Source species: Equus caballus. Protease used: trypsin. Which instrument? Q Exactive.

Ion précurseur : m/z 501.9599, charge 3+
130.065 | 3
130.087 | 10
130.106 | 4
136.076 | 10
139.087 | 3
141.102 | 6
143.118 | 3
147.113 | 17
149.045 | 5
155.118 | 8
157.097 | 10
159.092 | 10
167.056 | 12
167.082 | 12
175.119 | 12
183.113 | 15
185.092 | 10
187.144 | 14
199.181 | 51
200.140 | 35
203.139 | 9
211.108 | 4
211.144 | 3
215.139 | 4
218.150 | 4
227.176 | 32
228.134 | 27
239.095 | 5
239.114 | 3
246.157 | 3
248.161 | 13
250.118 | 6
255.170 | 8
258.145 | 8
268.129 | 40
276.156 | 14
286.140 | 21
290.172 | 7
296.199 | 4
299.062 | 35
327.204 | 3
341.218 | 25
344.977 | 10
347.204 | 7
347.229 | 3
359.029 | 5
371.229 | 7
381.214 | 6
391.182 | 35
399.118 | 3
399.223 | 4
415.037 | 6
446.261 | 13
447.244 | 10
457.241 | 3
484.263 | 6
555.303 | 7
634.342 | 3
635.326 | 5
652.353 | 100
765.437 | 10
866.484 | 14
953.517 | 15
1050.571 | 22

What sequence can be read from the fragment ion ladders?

For the precursor at m/z 501.9599 in charge state 3+, the neutral mass is 1502.858 Da.

y series | from C-terminus | start H2O + H+ (19.018):
y1 175.119: +156.101 = R
y2 246.157: +71.038 = A
y3 347.204: +101.047 = T
y4 484.263: +137.059 = H
y5 555.303: +71.040 = A
y6 652.353: +97.050 = P
y7 765.437: +113.084 = L/I
y8 866.484: +101.047 = T
y9 953.517: +87.033 = S
y10 1050.571: +97.054 = P
Remaining mass between the last y ion and MH+: 453.29 = an unassigned stretch

Beginning at a proton (1.007), read the b ions from the N-terminus:
b2 227.176: +226.169 = perhaps L/I + L/I
b3 341.218: +114.042 = N

Joining the ladders at b 341.218 and y 1050.571: 113.08 = L/I

From these steps alone: {226.169}NLPSTLPAHTAR. I and L are not distinguished.

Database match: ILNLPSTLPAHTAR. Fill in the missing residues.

Gap 226.169 -> IL (226.168)
The whole peptide comes to 1502.857 Da, against 1502.858 measured.

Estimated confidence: almost certain, 99%
Ion assignments:
ion	m/z
y6	652.353
a2	199.181
int. PST-H2O	268.129
b2	227.176
b3	341.218
y10	1050.571
int. PST	286.140
y9	953.517
y8	866.484
y1	175.119
y7	765.437
y3	347.204
y5	555.303
y4	484.263
y6-NH3	635.326
int. LPST	399.223
y6-H2O	634.342
y2	246.157